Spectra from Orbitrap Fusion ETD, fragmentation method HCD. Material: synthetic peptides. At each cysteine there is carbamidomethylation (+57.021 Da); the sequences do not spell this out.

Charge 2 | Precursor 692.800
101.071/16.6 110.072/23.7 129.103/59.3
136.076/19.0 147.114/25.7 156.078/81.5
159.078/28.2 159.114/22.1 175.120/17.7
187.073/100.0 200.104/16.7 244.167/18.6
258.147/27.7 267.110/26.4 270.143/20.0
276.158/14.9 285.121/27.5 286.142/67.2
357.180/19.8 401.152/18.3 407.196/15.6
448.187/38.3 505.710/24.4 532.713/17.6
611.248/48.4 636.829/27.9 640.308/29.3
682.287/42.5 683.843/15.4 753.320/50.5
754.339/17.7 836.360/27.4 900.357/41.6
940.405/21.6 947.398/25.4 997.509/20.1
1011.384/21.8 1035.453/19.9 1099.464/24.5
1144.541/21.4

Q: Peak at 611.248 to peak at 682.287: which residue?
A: The gap comes to 71.039. The residue that fits is alanine (A), residue mass 71.037.

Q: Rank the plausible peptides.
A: GEVAQM[+15.9949]AAYYEH
Assignment confidence: confident
Other candidates: nothing close

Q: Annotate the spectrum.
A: 101.071 -> immonium Q, 110.072 -> immonium H, 136.076 -> immonium Y, 156.078 -> y1, 159.078 -> a2, 187.073 -> b2, 200.104 -> AQ internal, 258.147 -> a3, 267.110 -> y2-H2O, 285.121 -> y2, 286.142 -> b3, 357.180 -> b4, 448.187 -> y3, 505.710 -> y8-H2O++, 611.248 -> y4, 682.287 -> y5, 753.320 -> y6, 836.360 -> y7-CH4SO, 900.357 -> y7, 1011.384 -> y8-NH3, 1035.453 -> y9-CH4SO, 1099.464 -> y9

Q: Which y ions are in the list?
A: y1, y2, y3, y4, y5, y6, y7 and y9.

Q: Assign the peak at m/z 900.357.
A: m/z 900.357 represents y7, namely the last 7 residues (MAAYYEH), charge 1+.